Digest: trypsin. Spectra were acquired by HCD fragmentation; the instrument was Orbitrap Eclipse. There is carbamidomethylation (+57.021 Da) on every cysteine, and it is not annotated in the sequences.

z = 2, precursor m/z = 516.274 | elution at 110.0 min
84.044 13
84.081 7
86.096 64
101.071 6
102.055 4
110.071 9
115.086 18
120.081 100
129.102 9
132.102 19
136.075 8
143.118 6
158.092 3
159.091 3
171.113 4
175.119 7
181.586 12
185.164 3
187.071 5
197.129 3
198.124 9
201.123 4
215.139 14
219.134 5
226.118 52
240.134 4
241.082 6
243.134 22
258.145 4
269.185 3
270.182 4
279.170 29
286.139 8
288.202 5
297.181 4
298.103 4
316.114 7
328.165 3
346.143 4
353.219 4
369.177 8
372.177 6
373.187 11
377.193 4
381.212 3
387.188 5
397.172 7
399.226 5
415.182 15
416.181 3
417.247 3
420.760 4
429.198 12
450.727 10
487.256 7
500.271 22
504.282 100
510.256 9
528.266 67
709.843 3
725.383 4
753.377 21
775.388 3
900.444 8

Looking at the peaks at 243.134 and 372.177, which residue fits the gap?
Gap 129.043: glutamate (E), residue mass 129.043.

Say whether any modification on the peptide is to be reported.
No modifications to list.

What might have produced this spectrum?
IEEGVPQFL - 99%

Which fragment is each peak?
132.102 (y1) | 279.170 (y2) | 504.282 (y4) | 243.134 (b2) | 372.177 (b3) | 429.198 (b4) | 528.266 (b5) | 753.377 (b7) | 900.444 (b8) | 487.256 (y4-NH3) | 510.256 (b5-H2O) | 215.139 (a2) | 500.271 (a5) | 725.383 (a7) | 187.071 (internal-EG) | 197.129 (internal-VP) | 198.124 (internal-PQ-CO) | 226.118 (internal-PQ) | 286.139 (internal-EGV) | 298.103 (internal-EEG-H2O) | 316.114 (internal-EEG) | 373.187 (internal-PQF) | 415.182 (internal-EEGV) | 84.044 (imm(E-H2O)) | 86.096 (imm(L/I)) | 101.071 (imm(Q)) | 102.055 (imm(E)) | 120.081 (imm(F))

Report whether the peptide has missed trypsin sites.
No site was missed.

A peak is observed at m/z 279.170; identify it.
At m/z 279.170: y2, corresponding to the last 2 residues (FL), charge 1+.

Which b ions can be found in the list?
b2, b3, b4, b5, b7 and b8.

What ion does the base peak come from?
The peak at m/z 120.081 comes from imm(F), that is, the immonium ion of phenylalanine.